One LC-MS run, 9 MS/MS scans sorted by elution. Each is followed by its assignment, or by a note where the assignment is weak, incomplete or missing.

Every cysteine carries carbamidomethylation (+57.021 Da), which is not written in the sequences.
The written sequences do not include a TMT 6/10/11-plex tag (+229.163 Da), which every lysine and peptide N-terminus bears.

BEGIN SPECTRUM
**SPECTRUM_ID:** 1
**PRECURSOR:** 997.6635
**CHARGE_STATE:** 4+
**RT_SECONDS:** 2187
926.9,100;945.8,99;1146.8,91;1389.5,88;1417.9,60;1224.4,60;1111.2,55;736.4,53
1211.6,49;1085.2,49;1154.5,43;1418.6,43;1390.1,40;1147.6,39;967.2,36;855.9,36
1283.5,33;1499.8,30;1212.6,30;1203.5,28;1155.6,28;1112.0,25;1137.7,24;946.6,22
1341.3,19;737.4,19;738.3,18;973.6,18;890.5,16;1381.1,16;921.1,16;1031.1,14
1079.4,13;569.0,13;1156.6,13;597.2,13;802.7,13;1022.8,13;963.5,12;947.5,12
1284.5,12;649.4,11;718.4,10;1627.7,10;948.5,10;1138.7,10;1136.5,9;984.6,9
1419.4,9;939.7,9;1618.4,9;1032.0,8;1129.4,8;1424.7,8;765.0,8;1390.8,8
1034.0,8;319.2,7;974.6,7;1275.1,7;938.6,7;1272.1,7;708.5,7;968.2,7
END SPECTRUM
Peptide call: VCCSPGTYGPDCLACQGGSQRPCSGNGHCSGDGSR, 0.90
Source protein: Protein disulfide isomerase CRELD2 (CRELD2, Q6UXH1); Stretches of unproven order: V1-C3, P5-G6, T7-Y8, P10-D11, C12-L13, G18-S19, Q20-D32, G33-S34
Fragment annotation: {"319.2": "y3", "649.4": "b3", "708.5": "a4", "718.4": "b4-H2O", "736.4": "b4", "737.4": "b4 isotope", "765.0": "y22^3", "802.7": "y23^3 or y15^2", "855.9": "y24^3", "890.5": "b6", "938.6": "y18^2", "945.8": "y27^3", "963.5": "a7", "967.2": "y19^2", "973.6": "b7-H2O", "974.6": "b7-H2O isotope", "1031.1": "y20^2", "1085.2": "y31^3 or b18^2", "1111.2": "y21^2", "1129.4": "b19^2", "1136.5": "b8-H2O", "1137.7": "b29^3 or y22-H2O^2", "1146.8": "y22^2", "1154.5": "b8", "1155.6": "b8 isotope", "1211.6": "b9", "1212.6": "b9 isotope", "1272.1": "b34^3", "1283.5": "y24^2", "1389.5": "y26^2", "1390.8": "b23-H2O^2", "1417.9": "y27^2"}

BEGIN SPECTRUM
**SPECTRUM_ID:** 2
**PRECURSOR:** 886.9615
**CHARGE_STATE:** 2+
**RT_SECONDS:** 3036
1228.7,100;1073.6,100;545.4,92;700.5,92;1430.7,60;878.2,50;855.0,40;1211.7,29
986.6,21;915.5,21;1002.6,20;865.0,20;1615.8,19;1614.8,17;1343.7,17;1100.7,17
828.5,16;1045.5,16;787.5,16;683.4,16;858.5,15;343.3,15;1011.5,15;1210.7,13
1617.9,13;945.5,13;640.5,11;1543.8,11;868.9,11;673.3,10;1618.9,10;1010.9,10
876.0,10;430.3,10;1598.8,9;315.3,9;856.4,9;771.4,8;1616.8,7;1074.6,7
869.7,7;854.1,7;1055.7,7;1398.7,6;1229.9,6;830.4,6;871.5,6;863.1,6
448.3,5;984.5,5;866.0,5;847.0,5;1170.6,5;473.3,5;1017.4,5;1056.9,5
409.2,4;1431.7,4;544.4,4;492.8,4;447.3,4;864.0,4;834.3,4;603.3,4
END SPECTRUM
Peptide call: ISDQNASGAPPMTVR, 0.99
Source protein: TBC1 domain family member 22B (TBC1D22B, Q9NU19); Stretches of unproven order: P11-M12, T13-V14
Fragment annotation: {"315.3": "a1", "343.3": "b1", "430.3": "b2", "545.4": "b3", "603.3": "y5", "673.3": "b4", "683.4": "y6-NH3", "700.5": "y6", "771.4": "y7", "787.5": "b5", "828.5": "y8", "830.4": "a6", "858.5": "b6", "878.2": "p-H2O^2", "915.5": "y9", "945.5": "b7", "984.5": "b8-H2O", "986.6": "y10", "1002.6": "b8", "1055.7": "b9-H2O", "1073.6": "b9", "1074.6": "b9 isotope", "1100.7": "y11", "1170.6": "b10", "1210.7": "y12-H2O", "1211.7": "y12-NH3", "1228.7": "y12", "1343.7": "y13", "1398.7": "b12", "1430.7": "y14", "1431.7": "y14 isotope", "1598.8": "b14"}

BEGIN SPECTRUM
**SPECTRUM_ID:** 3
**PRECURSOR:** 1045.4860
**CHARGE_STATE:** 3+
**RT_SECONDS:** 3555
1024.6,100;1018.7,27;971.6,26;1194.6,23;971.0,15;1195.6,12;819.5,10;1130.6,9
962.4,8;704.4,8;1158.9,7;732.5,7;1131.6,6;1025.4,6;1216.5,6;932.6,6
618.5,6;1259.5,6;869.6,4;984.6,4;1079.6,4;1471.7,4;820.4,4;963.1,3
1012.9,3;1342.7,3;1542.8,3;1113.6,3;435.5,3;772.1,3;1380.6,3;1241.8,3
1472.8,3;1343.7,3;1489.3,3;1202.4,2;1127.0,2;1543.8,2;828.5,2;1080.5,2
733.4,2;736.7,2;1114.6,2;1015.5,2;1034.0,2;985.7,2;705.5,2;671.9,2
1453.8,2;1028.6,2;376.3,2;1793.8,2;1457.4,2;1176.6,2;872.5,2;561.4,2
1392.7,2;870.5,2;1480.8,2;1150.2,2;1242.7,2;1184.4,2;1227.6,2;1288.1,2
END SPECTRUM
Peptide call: GCAADDIM[+15.9949]DPTSLAETQEDHNGGQK, 0.99
Source protein: Integrin beta-2 (ITGB2, P05107); Stretches of unproven order: G1-D5, P10-T11, G23-K25
Fragment annotation: {"435.5": "y6^2", "561.4": "y3", "618.5": "y4", "671.9": "y10^2", "704.4": "b5", "705.5": "b5 isotope", "732.5": "y5", "733.4": "y5 isotope", "772.1": "y12^2", "819.5": "b6", "820.4": "b6 isotope", "828.5": "y13^2", "869.6": "y6", "870.5": "y6 isotope", "932.6": "b7", "962.4": "y16-H2O^2 or y16-NH3^2", "971.0": "y16^2", "984.6": "y7", "985.7": "y7 isotope", "1079.6": "b8", "1080.5": "b8 isotope", "1113.6": "y8", "1114.6": "y8 isotope", "1158.9": "y19^2", "1194.6": "b9", "1195.6": "b9 isotope", "1241.8": "y9", "1242.7": "y9 isotope", "1342.7": "y10", "1343.7": "y10 isotope", "1392.7": "b11", "1453.8": "y11-H2O", "1471.7": "y11", "1472.8": "y11 isotope", "1542.8": "y12", "1543.8": "y12 isotope"}

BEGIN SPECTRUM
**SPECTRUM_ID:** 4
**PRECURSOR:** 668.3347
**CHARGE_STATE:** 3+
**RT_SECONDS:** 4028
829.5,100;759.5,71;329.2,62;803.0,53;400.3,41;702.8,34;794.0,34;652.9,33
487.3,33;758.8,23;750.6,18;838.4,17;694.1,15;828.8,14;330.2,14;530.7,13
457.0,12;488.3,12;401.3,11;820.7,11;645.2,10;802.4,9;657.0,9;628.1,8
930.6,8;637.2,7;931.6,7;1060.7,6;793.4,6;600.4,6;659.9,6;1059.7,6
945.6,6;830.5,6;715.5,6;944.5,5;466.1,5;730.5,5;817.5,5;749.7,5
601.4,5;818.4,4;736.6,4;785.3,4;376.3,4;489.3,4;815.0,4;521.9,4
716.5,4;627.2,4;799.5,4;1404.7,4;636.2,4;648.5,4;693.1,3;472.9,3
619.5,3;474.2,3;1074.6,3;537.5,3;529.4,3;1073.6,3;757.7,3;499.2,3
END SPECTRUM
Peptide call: ALDSNSLENDDLSAPGR, 0.99
Source protein: Leucine-rich repeat flightless-interacting protein 1 (LRRFIP1, Q32MZ4); Stretches of unproven order: A1-D3, S4-N5, N9-D10, P15-R17
Fragment annotation: {"329.2": "y3", "400.3": "y4", "401.3": "y4 isotope", "472.9": "y9^2", "487.3": "y5", "488.3": "y5 isotope", "529.4": "b3", "530.7": "b8^2", "537.5": "y10^2", "600.4": "y6", "645.2": "b10^2", "702.8": "b11^2", "715.5": "y7", "730.5": "b5", "758.8": "b12^2", "799.5": "b6-H2O", "802.4": "b13^2", "817.5": "b6", "828.8": "b14-H2O^2", "838.4": "b14^2", "930.6": "b7", "944.5": "y9", "1059.7": "b8", "1073.6": "y10"}

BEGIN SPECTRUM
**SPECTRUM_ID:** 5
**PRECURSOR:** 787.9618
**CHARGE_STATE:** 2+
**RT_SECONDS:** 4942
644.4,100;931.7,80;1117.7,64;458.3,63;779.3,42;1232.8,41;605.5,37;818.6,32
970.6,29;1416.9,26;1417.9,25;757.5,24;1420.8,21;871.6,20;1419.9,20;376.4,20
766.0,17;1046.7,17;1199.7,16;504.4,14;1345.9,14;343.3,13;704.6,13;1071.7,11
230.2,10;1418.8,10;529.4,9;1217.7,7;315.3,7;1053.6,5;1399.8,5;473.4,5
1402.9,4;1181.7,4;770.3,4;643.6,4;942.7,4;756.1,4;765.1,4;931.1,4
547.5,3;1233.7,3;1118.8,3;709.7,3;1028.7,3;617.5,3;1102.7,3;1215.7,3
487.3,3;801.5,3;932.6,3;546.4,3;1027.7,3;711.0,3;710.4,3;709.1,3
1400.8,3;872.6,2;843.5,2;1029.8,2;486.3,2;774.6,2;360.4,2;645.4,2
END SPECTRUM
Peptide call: IDADINVTQK, 0.99
Source protein: Isoform 2 of Rab-like protein 2A (RABL2A, Q9UBK7-2); Stretches of unproven order: none
Fragment annotation: {"315.3": "a1", "343.3": "b1", "376.4": "y1", "458.3": "b2", "487.3": "y2-NH3", "504.4": "y2", "529.4": "b3", "605.5": "y3", "644.4": "b4", "645.4": "b4 isotope", "704.6": "y4", "757.5": "b5", "779.3": "p-H2O^2", "801.5": "y5-NH3", "818.6": "y5", "843.5": "a6", "871.6": "b6", "872.6": "b6 isotope", "931.7": "y6", "932.6": "y6 isotope", "942.7": "a7", "970.6": "b7", "1028.7": "y7-H2O", "1029.8": "y7-H2O isotope", "1046.7": "y7", "1053.6": "b8-H2O", "1071.7": "b8", "1117.7": "y8", "1118.8": "y8 isotope", "1181.7": "b9-H2O", "1199.7": "b9", "1215.7": "y9-NH3", "1232.8": "y9", "1233.7": "y9 isotope"}

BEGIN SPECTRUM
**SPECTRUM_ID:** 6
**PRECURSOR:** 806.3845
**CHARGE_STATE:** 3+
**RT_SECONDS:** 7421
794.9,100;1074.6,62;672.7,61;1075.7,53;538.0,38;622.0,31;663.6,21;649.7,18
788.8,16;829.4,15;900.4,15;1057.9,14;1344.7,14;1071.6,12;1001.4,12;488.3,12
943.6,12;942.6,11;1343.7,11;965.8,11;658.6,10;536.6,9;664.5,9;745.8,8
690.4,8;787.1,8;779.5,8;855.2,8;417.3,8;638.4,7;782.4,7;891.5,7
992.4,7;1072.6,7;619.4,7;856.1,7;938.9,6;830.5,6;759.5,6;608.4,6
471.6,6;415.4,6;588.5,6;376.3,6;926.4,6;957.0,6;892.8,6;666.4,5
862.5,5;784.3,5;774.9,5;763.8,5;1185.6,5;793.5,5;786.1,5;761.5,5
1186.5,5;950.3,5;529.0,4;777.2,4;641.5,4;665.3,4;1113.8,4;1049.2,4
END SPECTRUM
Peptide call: ASM[+15.9949]MYLENGTPDTAAMALER, 0.50 / ASMM[+15.9949]YLENGTPDTAAMALER, 0.45
The site of the modification is ambiguous.
Source protein: Gamma-soluble NSF attachment protein (NAPG, Q99747)
Fragment annotation, assuming the first: {"417.3": "y3", "488.3": "y4", "536.6": "b7^2", "538.0": "y10^2", "588.5": "y11^2", "619.4": "y5", "622.0": "b9^2", "638.4": "a4", "663.6": "b10-H2O^2", "666.4": "b4", "672.7": "b10^2", "690.4": "y6", "761.5": "y7", "794.9": "y15^2", "829.4": "b5", "830.5": "b5 isotope", "862.5": "y8", "900.4": "b15^2", "942.6": "b6", "965.8": "b16^2", "1001.4": "b17^2", "1057.9": "b18^2", "1071.6": "b7", "1072.6": "b7 isotope", "1074.6": "y10", "1075.7": "y10 isotope", "1185.6": "b8", "1186.5": "b8 isotope", "1343.7": "b10"}

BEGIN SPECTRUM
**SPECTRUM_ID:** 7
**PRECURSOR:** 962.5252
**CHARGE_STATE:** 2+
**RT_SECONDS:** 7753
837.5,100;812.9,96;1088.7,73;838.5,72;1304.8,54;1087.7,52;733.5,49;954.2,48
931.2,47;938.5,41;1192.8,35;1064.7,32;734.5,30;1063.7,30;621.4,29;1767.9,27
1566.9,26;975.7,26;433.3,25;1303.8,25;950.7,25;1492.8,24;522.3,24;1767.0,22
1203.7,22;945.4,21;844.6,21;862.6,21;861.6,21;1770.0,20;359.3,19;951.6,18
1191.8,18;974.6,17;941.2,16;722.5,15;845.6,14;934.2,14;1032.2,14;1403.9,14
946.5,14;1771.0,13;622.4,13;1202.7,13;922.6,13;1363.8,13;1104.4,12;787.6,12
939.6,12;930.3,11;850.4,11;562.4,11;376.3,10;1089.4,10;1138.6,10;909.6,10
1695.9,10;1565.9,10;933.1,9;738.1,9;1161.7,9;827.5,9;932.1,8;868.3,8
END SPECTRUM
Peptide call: EYVTDLLQGNEGK, 0.99
Source protein: Activating signal cointegrator 1 (TRIP4, Q15650); Stretches of unproven order: G9-N10
Fragment annotation: {"359.3": "b1", "376.3": "y1", "433.3": "y2", "522.3": "b2", "562.4": "y3", "621.4": "b3", "622.4": "b3 isotope", "722.5": "b4", "733.5": "y5", "734.5": "y5 isotope", "837.5": "b5", "844.6": "y6-NH3", "845.6": "y6-NH3 isotope", "861.6": "y6", "922.6": "a6", "950.7": "b6", "951.6": "b6 isotope", "974.6": "y7", "1063.7": "b7", "1087.7": "y8", "1191.8": "b8", "1202.7": "y9", "1303.8": "y10", "1565.9": "y12"}

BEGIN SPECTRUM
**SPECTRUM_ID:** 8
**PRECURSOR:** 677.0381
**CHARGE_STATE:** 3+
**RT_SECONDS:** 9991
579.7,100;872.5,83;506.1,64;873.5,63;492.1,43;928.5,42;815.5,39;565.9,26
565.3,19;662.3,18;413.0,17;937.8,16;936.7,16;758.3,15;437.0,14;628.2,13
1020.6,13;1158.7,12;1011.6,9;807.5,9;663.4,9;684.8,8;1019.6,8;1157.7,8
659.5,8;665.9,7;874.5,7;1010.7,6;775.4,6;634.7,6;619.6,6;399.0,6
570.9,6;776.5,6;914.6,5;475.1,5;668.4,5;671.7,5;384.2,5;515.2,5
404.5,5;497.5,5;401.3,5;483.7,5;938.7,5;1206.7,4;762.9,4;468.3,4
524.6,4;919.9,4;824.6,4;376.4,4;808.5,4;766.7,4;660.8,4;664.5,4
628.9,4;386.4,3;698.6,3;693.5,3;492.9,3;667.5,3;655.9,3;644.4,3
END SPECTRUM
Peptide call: RVPQNWFPIFNPER, 0.99
Source protein: Mitochondrial genome maintenance exonuclease 1 (MGME1, Q9BQP7); Stretches of unproven order: V2-N5, P12-R14
Fragment annotation: {"384.2": "y3-NH3", "386.4": "b1", "401.3": "y3", "413.0": "b5^2", "437.0": "y7^2", "506.1": "b6^2", "515.2": "y4", "565.3": "b3-NH3", "579.7": "b7^2", "628.2": "b8^2", "644.4": "y5-H2O", "662.3": "y5", "663.4": "y5 isotope", "684.8": "b9^2", "693.5": "b4-NH3", "758.3": "b10^2 or y6-NH3", "775.4": "y6", "807.5": "b5-NH3", "808.5": "b5-NH3 isotope", "824.6": "b5", "872.5": "y7", "1010.7": "b6", "1019.6": "y8", "1157.7": "b7"}

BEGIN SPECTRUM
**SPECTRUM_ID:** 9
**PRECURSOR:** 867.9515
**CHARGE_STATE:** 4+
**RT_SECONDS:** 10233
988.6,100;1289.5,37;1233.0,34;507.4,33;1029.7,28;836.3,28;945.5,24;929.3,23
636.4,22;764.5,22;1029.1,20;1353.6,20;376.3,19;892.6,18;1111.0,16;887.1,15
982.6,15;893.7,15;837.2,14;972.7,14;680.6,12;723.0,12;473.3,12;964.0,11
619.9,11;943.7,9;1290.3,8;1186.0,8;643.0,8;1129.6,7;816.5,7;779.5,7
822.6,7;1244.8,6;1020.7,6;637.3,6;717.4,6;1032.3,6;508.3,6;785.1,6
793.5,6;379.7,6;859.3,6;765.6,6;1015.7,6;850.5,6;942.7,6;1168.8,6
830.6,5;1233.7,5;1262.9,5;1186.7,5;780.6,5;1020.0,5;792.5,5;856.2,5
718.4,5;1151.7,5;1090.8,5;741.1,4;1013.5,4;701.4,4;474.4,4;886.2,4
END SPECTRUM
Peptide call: NGKPENNTMNINASIYDEIQQEMK, 0.99
Source protein: DNA-binding protein SATB1 (SATB1, Q01826); Stretches of unproven order: N1-N6, N7-M9, N10-I11, N12-A13, D17-E18
Fragment annotation: {"376.3": "y1", "507.4": "y2", "508.3": "y2 isotope", "636.4": "y3", "637.3": "y3 isotope", "723.0": "b9^2", "764.5": "y4", "765.6": "y4 isotope", "836.3": "b11^2", "892.6": "y5", "929.3": "b13^2", "964.0": "b14-NH3^2 or b14-H2O^2", "972.7": "b14^2", "988.6": "y6-NH3", "1029.1": "b15^2", "1111.0": "b16^2", "1186.0": "y18^2", "1233.0": "b18^2", "1289.5": "b19^2", "1353.6": "b20^2"}

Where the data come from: Species of origin: Homo sapiens. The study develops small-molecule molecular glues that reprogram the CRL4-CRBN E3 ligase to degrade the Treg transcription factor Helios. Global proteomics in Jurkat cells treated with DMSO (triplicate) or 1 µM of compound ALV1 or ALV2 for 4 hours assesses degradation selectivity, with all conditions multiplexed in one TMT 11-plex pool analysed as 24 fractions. The sample: run type: fraction series; strain: Jurkat; material: cells; health: T-cell acute lymphoblastic leukemia cell line; time: 4 hours; tmt channels: vehicle (DMSO) x3, ALV1 1 µM, ALV2 1 µM; fraction: 16. Proteins were subjected to digestion with trypsin. Acquired on Orbitrap Fusion Lumos with CID. Fragment m/z values are accurate only to about 0.5.